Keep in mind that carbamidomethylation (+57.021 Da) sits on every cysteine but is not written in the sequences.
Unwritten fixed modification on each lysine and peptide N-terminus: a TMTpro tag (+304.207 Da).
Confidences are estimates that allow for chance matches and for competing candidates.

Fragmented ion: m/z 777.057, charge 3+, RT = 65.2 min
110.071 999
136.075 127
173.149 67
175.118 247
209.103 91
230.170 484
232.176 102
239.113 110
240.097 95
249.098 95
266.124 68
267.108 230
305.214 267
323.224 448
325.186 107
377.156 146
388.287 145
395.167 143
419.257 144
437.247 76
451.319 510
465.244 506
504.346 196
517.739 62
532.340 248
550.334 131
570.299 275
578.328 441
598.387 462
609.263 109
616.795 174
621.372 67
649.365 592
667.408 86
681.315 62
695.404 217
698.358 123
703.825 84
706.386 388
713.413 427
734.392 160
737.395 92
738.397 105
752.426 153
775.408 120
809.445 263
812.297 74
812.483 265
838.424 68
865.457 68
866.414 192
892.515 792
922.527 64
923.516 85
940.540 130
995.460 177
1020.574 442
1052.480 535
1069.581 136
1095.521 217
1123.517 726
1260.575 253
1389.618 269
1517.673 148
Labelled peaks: 451.319 (y1 +K) | 598.387 (y2 +F) | 713.413 (y3 +D) | 812.483 (y4 +V) | 940.540 (y5 +Q) | 1069.581 (y6 +E) | 465.244 (b1 +C) | 578.328 (b2 +L) | 649.365 (b3 +A) | 706.386 (b4 +G) | 866.414 (b5 +C) | 995.460 (b6 +E) | 1052.480 (b7 +G) | 1123.517 (b8 +A) | 1260.575 (b9 +H) | 1389.618 (b10 +E) | 1517.673 (b11 +Q) | 695.404 (y3-H2O) | 922.527 (y5-H2O) | 923.516 (y5-NH3) | 437.247 (a1) | 550.334 (a2) | 621.372 (a3) | 838.424 (a5) | 1095.521 (a8) | 209.103 (AH internal) | 239.113 (HE-CO internal) | 249.098 (HE-H2O internal) | 266.124 (GAH internal) | 267.108 (HE internal) | 377.156 (HEQ-H2O internal) | 395.167 (HEQ internal) | 110.071 (imm(H)) | 305.214 (cleaved tag)
Possible peptides:
- CLAGCEGAHEQVDFK, probability 99%
Modifications: only the fixed ones; Molecular formula: C87[13C]14H159N23[15N]4O31S2; Monoisotopic mass: 2328.1488 Da; From protein: Endoplasmic reticulum protein SC65 (P3h4, Q8K2B0); Species: Mus musculus; Observed mass: 2328.149 Da; Residues the ladder does not order: none

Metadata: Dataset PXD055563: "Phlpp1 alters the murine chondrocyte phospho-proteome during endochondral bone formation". The sample is from Mus musculus. Sample details: material: chondrocytes; extract: total protein (unenriched); fraction: 10. Enzyme used for proteolysis: trypsin. Measured on Orbitrap Fusion Lumos.